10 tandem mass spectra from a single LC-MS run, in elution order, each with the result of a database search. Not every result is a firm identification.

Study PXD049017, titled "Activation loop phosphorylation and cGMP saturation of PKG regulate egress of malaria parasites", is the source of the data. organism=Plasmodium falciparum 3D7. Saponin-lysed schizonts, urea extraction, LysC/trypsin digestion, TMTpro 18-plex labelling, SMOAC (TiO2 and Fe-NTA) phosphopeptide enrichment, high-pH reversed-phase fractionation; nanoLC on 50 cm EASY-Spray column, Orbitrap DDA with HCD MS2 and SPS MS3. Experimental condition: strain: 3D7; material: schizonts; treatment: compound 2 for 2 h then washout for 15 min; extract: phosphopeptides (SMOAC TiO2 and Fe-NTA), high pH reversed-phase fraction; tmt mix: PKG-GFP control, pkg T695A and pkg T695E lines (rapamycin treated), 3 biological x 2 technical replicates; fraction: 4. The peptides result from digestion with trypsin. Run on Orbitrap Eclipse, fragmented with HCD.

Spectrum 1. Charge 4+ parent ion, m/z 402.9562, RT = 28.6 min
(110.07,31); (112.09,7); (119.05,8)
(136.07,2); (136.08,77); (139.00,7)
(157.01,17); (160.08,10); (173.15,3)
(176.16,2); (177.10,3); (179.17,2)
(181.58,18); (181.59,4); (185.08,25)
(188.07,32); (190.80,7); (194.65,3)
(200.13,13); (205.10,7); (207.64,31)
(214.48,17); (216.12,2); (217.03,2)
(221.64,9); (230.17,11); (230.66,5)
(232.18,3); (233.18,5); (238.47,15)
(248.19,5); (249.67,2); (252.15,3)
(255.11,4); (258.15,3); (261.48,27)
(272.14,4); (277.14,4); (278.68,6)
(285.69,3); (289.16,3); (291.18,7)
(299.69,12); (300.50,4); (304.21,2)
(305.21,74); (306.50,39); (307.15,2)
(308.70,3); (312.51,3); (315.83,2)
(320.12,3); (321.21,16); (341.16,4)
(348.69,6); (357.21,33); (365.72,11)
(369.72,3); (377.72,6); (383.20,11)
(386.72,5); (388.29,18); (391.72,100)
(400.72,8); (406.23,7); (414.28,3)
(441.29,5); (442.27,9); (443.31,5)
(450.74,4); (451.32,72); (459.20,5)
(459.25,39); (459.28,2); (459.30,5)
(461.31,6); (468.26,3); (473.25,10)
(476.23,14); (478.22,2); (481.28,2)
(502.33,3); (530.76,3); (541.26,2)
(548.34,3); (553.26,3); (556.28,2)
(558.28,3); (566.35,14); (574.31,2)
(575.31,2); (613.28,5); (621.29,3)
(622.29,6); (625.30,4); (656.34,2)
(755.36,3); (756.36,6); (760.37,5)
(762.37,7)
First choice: [+304.2071]-HRDS[+79.9663]YDK[+304.2071]
Match confidence: almost certain, 98%
Alternatives: none close
Peak annotations: 110.07 -> imm. H, 112.09 -> imm. R-NH3, 136.08 -> imm. Y, 200.13 -> b2³⁺, 221.64 -> b1²⁺, 238.47 -> b3³⁺, 291.18 -> b2-NH3²⁺, 299.69 -> b2²⁺, 305.21 -> whole tag, 348.69 -> b3-NH3²⁺, 357.21 -> b3²⁺, 391.72 -> b4-H3PO4²⁺, 414.28 -> a1, 442.27 -> b1, 451.32 -> y1, 473.25 -> b5-H3PO4²⁺, 530.76 -> b6-H3PO4²⁺, 548.34 -> y2-H2O, 566.35 -> y2

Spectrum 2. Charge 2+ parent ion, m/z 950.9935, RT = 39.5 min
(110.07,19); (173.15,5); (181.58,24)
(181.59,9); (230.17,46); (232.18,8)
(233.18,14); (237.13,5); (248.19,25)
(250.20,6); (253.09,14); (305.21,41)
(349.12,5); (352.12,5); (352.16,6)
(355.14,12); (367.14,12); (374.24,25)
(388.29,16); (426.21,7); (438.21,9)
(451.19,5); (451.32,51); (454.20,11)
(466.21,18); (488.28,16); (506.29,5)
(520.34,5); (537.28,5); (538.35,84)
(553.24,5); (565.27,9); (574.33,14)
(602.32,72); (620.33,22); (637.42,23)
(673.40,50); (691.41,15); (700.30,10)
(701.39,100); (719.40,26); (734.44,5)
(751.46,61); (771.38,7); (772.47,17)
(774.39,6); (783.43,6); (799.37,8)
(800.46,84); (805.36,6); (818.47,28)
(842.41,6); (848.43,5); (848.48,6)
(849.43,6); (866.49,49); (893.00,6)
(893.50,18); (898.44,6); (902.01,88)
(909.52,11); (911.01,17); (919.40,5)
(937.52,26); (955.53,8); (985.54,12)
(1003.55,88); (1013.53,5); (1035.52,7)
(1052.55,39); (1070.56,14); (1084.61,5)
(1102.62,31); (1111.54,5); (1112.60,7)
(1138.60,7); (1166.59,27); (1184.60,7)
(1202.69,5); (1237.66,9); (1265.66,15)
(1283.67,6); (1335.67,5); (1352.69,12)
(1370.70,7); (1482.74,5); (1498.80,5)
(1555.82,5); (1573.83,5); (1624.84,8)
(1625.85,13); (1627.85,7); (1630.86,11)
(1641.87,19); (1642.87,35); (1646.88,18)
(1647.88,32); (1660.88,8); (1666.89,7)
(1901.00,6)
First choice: [+304.2071]-S[+79.9663]NNVVHDNVSK[+304.2071]
Match confidence: almost certain, 99%
Alternatives: none close
Peak annotations: 110.07 -> imm. H, 237.13 -> VH internal, 253.09 -> HD internal, 305.21 -> whole tag, 352.16 -> VHD internal, 367.14 -> HDN internal, 451.32 -> y1, 466.21 -> VHDN internal, 488.28 -> b2-H3PO4, 520.34 -> y2-H2O, 538.35 -> y2, 602.32 -> b3-H3PO4, 637.42 -> y3, 700.30 -> b3, 701.39 -> b4-H3PO4, 734.44 -> y4-NH3, 751.46 -> y4, 771.38 -> a4, 799.37 -> b4, 800.46 -> b5-H3PO4, 848.48 -> y5-H2O, 866.49 -> y5, 898.44 -> b5, 902.01 -> p-H3PO4²⁺, 937.52 -> b6-H3PO4, 985.54 -> y6-H2O, 1003.55 -> y6, 1052.55 -> b7-H3PO4, 1084.61 -> y7-H2O, 1102.62 -> y7, 1166.59 -> b8-H3PO4, 1265.66 -> b9-H3PO4, 1352.69 -> b10-H3PO4

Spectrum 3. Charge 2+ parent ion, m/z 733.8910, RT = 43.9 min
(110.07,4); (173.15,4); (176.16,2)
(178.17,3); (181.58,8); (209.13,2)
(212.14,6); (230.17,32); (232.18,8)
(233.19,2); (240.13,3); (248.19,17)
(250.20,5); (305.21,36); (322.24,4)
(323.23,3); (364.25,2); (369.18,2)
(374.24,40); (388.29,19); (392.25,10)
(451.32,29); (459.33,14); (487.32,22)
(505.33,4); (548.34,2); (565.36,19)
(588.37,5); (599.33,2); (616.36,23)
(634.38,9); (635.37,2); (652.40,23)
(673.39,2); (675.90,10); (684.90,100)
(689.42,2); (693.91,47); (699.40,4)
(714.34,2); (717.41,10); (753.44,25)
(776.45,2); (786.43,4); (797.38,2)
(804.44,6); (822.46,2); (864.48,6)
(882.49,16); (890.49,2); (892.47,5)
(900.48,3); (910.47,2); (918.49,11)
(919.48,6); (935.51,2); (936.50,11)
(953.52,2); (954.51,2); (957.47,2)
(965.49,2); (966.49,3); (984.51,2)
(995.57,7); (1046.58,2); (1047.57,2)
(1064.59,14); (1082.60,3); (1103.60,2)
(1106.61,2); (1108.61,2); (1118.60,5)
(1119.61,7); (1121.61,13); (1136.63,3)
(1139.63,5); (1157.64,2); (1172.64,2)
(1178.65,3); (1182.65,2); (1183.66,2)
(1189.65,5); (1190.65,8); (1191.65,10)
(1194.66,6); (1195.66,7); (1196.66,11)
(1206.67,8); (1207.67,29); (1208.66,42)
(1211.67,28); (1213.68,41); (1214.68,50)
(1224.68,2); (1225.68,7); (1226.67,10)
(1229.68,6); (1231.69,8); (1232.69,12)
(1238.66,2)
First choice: [+304.2071]-S[+79.9663]IETSNK[+304.2071]
Match confidence: almost certain, 99%
Alternatives: none close
Peak annotations: 305.21 -> whole tag, 451.32 -> y1, 487.32 -> b2-H3PO4, 548.34 -> y2-NH3, 565.36 -> y2, 616.36 -> b3-H3PO4, 635.37 -> y3-NH3, 652.40 -> y3, 684.90 -> p-H3PO4²⁺, 714.34 -> b3, 717.41 -> b4-H3PO4, 753.44 -> y4, 797.38 -> b4-H2O, 804.44 -> b5-H3PO4, 864.48 -> y5-H2O, 882.49 -> y5, 918.49 -> b6-H3PO4, 995.57 -> y6

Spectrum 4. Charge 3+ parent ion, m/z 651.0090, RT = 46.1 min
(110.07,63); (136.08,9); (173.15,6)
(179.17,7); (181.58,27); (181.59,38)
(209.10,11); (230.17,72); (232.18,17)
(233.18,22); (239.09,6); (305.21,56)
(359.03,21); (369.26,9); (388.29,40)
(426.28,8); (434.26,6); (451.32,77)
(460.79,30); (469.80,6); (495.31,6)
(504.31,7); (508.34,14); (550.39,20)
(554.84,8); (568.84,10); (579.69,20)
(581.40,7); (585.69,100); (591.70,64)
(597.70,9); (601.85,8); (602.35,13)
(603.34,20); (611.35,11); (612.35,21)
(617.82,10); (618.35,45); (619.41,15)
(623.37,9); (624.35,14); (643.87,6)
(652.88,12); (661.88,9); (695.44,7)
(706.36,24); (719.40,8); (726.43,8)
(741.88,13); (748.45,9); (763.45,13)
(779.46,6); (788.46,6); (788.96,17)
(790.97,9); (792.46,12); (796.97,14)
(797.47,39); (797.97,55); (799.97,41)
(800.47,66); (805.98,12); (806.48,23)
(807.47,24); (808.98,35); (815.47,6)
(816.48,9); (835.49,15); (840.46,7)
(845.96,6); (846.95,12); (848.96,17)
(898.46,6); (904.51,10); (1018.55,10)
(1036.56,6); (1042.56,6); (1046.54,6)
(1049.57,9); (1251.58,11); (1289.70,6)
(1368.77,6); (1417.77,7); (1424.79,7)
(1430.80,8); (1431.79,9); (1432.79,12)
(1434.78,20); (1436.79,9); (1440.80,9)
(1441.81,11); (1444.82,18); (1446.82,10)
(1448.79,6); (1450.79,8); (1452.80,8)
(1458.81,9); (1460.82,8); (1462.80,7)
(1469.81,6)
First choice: [+304.2071]-K[+304.2071]NS[+79.9663]SES[+79.9663]VK[+304.2071]
Match confidence: highly likely, 90%
Alternatives: none close
Peak annotations: 305.21 -> whole tag, 369.26 -> b1²⁺, 426.28 -> b2²⁺, 451.32 -> y1, 460.79 -> b3-H3PO4²⁺, 504.31 -> b4-H3PO4²⁺, 550.39 -> y2, 568.84 -> b5-H3PO4²⁺, 617.82 -> b5²⁺, 618.35 -> p-H3PO4³⁺, 619.41 -> y3-H3PO4, 748.45 -> y4-H3PO4, 835.49 -> y5-H3PO4, 1018.55 -> b3

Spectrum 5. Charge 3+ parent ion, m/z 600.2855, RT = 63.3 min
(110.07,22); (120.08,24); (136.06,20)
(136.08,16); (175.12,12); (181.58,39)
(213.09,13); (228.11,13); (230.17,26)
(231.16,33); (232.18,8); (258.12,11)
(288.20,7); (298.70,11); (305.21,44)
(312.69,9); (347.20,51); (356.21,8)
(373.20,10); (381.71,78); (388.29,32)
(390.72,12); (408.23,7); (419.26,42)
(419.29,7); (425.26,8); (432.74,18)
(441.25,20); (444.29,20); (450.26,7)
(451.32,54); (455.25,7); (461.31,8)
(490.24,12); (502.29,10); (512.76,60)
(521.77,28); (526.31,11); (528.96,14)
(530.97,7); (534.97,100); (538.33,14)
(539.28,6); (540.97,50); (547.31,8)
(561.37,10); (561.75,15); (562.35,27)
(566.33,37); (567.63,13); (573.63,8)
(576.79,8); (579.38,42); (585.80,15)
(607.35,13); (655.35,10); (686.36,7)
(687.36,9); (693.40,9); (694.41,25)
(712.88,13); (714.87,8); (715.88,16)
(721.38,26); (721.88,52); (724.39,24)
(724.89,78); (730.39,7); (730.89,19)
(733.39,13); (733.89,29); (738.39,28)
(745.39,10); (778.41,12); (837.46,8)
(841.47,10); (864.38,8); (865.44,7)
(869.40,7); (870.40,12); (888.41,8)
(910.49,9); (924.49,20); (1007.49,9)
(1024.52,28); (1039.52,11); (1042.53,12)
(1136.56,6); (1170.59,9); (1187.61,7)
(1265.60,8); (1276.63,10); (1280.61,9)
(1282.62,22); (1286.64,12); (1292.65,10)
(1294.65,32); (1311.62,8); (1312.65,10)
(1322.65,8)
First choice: [+304.2071]-RYS[+79.9663]S[+79.9663]FDQK[+304.2071]
Match confidence: almost certain, 99%
Alternatives: none close
Peak annotations: 120.08 -> imm. F, 136.08 -> imm. Y, 231.16 -> b1²⁺, 305.21 -> whole tag, 312.69 -> b2²⁺, 347.20 -> b3-H3PO4²⁺, 451.32 -> y1, 461.31 -> b1, 561.37 -> y2-H2O, 561.75 -> b6-H3PO4²⁺, 562.35 -> y2-NH3, 567.63 -> p-H3PO4³⁺, 579.38 -> y2, 607.35 -> b2-NH3, 693.40 -> b3-H3PO4, 694.41 -> y3, 841.47 -> y4, 910.49 -> y5-H3PO4

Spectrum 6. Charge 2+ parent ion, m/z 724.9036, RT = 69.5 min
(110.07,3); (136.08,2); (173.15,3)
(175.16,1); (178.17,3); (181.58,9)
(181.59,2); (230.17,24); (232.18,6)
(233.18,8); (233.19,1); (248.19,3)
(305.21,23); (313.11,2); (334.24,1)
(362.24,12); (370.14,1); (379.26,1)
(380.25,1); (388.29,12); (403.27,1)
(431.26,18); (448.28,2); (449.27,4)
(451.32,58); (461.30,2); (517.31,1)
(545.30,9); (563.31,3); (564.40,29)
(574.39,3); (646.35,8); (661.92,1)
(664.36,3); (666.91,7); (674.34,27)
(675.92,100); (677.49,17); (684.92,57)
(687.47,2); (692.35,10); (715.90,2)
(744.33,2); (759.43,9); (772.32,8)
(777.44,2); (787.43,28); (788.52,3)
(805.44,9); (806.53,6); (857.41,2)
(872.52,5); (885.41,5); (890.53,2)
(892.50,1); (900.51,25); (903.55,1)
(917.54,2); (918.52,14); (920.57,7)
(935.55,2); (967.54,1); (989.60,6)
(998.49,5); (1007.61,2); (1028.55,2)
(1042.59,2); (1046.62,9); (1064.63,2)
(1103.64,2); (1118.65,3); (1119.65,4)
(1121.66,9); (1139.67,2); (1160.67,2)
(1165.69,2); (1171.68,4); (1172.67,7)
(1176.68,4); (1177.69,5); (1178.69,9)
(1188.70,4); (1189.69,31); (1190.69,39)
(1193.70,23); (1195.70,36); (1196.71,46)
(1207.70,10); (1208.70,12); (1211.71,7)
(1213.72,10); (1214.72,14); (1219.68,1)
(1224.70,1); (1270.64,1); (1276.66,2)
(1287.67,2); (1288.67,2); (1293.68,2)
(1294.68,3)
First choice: [+304.2071]-GS[+79.9663]NELLK[+304.2071]
Match confidence: almost certain, 99%
Alternatives: none close
Peak annotations: 305.21 -> whole tag, 334.24 -> a1, 362.24 -> b1, 431.26 -> b2-H3PO4, 451.32 -> y1, 545.30 -> b3-H3PO4, 564.40 -> y2, 674.34 -> b4-H3PO4, 675.92 -> p-H3PO4²⁺, 677.49 -> y3, 715.90 -> p-H2O²⁺, 744.33 -> a4, 772.32 -> b4, 787.43 -> b5-H3PO4, 788.52 -> y4-H2O, 806.53 -> y4, 857.41 -> a5, 885.41 -> b5, 900.51 -> b6-H3PO4, 903.55 -> y5-NH3, 920.57 -> y5, 989.60 -> y6-H3PO4, 998.49 -> b6

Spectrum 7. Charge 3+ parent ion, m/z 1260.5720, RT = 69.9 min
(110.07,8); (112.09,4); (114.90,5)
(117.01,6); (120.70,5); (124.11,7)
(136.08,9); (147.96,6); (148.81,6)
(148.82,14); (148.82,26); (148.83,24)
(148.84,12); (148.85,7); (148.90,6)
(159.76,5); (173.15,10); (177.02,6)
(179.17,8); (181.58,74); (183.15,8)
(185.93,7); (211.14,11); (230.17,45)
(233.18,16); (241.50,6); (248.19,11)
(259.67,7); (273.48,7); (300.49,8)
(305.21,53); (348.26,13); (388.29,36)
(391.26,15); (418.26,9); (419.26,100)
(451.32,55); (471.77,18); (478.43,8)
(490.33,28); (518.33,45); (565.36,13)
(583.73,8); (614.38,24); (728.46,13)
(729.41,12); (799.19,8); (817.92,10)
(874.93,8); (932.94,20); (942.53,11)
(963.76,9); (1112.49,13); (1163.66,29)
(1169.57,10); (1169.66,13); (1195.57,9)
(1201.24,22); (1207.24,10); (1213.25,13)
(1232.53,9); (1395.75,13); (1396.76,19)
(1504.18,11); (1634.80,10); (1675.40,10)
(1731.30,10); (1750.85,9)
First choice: [+304.2071]-NVPLYNERNNDDDEDDGISS[+79.9663]TM[+15.9949]RDYK[+304.2071]
Match confidence: about even, 40%
Alternatives: [+304.2071]-NVPLYNERNNDDDEDDGIS[+79.9663]STM[+15.9949]RDYK[+304.2071] (less likely, 25%); [+304.2071]-NVPLYNERNNDDDEDDGISST[+79.9663]M[+15.9949]RDYK[+304.2071] (less likely, 20%); [+304.2071]-NVPLY[+79.9663]NERNNDDDEDDGISSTM[+15.9949]RDYK[+304.2071] (less likely, 5%)
Too few site-determining ions to place the modification firmly.
Peak annotations (top candidate): 112.09 -> imm. R-NH3, 136.08 -> imm. Y, 305.21 -> whole tag, 391.26 -> a1, 419.26 -> b1, 451.32 -> y1, 490.33 -> a2, 518.33 -> b2, 614.38 -> y2, 728.46 -> b4, 729.41 -> y3, 874.93 -> b12²⁺

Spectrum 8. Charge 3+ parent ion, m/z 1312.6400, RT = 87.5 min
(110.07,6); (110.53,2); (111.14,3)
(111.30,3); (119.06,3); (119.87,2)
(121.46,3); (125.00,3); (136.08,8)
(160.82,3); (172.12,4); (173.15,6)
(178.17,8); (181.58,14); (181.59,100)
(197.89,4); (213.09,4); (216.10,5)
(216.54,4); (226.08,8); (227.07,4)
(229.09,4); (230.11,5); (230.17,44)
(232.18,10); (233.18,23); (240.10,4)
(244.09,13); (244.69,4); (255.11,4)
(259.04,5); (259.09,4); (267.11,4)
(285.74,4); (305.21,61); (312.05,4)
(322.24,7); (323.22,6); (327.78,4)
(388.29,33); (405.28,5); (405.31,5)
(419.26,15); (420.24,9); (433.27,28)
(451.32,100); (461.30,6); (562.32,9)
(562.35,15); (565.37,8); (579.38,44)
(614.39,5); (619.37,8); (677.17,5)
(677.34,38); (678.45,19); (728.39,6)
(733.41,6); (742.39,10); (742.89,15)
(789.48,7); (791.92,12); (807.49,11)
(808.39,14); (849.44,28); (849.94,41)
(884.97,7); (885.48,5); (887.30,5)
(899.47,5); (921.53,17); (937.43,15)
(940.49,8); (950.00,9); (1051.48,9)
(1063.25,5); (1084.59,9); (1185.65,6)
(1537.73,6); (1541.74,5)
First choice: [+304.2071]-QEDMENK[+304.2071]VDVT[+79.9663]VNESNTETYNEVQK[+304.2071]
Match confidence: more likely than not, 65%
Alternatives: [+304.2071]-QEDMENK[+304.2071]VDVTVNES[+79.9663]NTETYNEVQK[+304.2071] (less likely, 20%); [+304.2071]-QEDMENK[+304.2071]VDVTVNESNT[+79.9663]ETYNEVQK[+304.2071] (less likely, 10%)
Too few site-determining ions to place the modification firmly.
Peak annotations (top candidate): 136.08 -> imm. Y, 216.10 -> NT internal, 226.08 -> EN-H2O internal, 244.09 -> EN internal, 305.21 -> whole tag, 405.28 -> a1, 433.27 -> b1, 451.32 -> y1, 562.32 -> b2, 562.35 -> y2-NH3, 579.38 -> y2, 677.34 -> b3, 678.45 -> y3, 742.39 -> b7²⁺, 742.89 -> b7²⁺ iso1, 789.48 -> y4-H2O, 791.92 -> b8²⁺, 807.49 -> y4, 808.39 -> b4, 849.44 -> b9²⁺, 849.94 -> b9²⁺ iso1, 921.53 -> y5, 937.43 -> b5, 940.49 -> b11-H3PO4²⁺, 1051.48 -> b6, 1084.59 -> y6, 1185.65 -> y7

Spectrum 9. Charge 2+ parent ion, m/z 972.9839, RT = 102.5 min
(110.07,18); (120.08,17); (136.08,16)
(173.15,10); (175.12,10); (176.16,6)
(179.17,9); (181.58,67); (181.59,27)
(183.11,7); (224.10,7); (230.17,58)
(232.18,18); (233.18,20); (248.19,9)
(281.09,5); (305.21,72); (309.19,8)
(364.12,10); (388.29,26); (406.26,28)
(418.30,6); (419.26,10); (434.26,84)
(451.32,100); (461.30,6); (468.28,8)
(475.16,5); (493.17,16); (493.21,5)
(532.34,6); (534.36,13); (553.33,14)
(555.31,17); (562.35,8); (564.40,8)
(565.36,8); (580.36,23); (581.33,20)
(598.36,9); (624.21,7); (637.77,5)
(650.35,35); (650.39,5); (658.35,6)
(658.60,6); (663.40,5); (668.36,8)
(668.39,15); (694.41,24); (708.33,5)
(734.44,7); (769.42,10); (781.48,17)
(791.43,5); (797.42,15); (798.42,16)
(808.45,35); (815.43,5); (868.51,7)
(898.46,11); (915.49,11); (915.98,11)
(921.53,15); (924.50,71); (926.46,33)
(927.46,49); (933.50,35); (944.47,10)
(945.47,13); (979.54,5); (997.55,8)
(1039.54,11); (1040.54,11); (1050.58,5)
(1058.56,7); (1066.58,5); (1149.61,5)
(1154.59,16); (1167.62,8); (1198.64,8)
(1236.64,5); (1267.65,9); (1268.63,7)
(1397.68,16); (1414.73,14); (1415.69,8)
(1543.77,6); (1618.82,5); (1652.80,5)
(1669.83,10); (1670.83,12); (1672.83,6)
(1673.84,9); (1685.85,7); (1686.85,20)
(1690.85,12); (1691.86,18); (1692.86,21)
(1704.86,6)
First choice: [+304.2071]-EFS[+79.9663]FEINNEK[+304.2071]
Match confidence: almost certain, 99%
Alternatives: none close
Peak annotations: 120.08 -> imm. F, 305.21 -> whole tag, 406.26 -> a1, 434.26 -> b1, 451.32 -> y1, 553.33 -> a2, 562.35 -> y2-H2O, 580.36 -> y2, 581.33 -> b2, 650.35 -> b3-H3PO4, 694.41 -> y3, 791.43 -> y4-NH3, 797.42 -> b4-H3PO4, 808.45 -> y4, 921.53 -> y5, 926.46 -> b5-H3PO4, 1039.54 -> b6-H3PO4, 1040.54 -> b6-H3PO4 iso1, 1050.58 -> y6

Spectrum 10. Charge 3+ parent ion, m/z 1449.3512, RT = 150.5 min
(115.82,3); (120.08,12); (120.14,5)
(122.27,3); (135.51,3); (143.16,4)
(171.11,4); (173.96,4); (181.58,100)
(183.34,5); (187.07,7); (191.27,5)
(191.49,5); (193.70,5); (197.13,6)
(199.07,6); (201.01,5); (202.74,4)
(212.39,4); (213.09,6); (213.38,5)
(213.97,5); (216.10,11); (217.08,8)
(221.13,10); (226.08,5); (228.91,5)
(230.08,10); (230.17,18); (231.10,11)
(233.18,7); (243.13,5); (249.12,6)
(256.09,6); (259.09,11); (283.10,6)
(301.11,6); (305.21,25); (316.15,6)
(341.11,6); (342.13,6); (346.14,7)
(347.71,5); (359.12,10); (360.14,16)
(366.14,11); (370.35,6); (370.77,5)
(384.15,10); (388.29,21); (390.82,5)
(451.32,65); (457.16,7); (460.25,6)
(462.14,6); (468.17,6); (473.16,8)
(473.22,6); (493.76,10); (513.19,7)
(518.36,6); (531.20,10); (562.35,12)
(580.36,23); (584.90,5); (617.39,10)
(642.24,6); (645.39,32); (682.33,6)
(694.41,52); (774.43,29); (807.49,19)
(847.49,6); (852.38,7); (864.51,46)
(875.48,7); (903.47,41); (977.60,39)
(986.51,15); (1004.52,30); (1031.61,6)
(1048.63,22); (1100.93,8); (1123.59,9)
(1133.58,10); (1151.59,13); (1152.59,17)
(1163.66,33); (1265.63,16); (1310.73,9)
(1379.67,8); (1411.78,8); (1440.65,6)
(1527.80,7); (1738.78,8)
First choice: [+42.0106]-ST[+79.9663]K[+304.2071]EETFNNENDIEGNTEEIVDTFDALGLNEK[+304.2071]
Match confidence: about even, 40%
Alternatives: [+42.0106]-S[+79.9663]TK[+304.2071]EETFNNENDIEGNTEEIVDTFDALGLNEK[+304.2071] (less likely, 30%); [+42.0106]-STK[+304.2071]EET[+79.9663]FNNENDIEGNTEEIVDTFDALGLNEK[+304.2071] (less likely, 25%)
Too few site-determining ions to place the modification firmly.
Peak annotations (top candidate): 120.08 -> imm. F, 171.11 -> LG internal, 187.07 -> EG internal, 199.07 -> DT-H2O internal, 213.09 -> b2-H3PO4, 216.10 -> NT internal, 217.08 -> DT internal, 221.13 -> TF-CO internal, 230.08 -> ND internal, 231.10 -> ET internal, 243.13 -> IE internal, 249.12 -> TF internal, 259.09 -> EE internal, 283.10 -> EGN-H2O internal, 301.11 -> EGN internal, 305.21 -> whole tag, 316.15 -> VDT internal, 341.11 -> END-H2O internal, 342.13 -> EET-H2O internal, 347.71 -> y3²⁺, 359.12 -> END internal, 360.14 -> EET internal, 451.32 -> y1, 473.16 -> NEND internal, 473.22 -> TEEI internal, 562.35 -> y2-H2O, 580.36 -> y2, 645.39 -> b3-H3PO4, 694.41 -> y3, 774.43 -> b4-H3PO4, 807.49 -> y4, 847.49 -> y5-NH3, 864.51 -> y5, 903.47 -> b5-H3PO4, 977.60 -> y6, 1004.52 -> b6-H3PO4, 1031.61 -> y7-NH3, 1048.63 -> y7, 1151.59 -> b7-H3PO4, 1152.59 -> b7-H3PO4 iso1, 1163.66 -> y8, 1265.63 -> b8-H3PO4, 1310.73 -> y9, 1379.67 -> b9-H3PO4, 1411.78 -> y10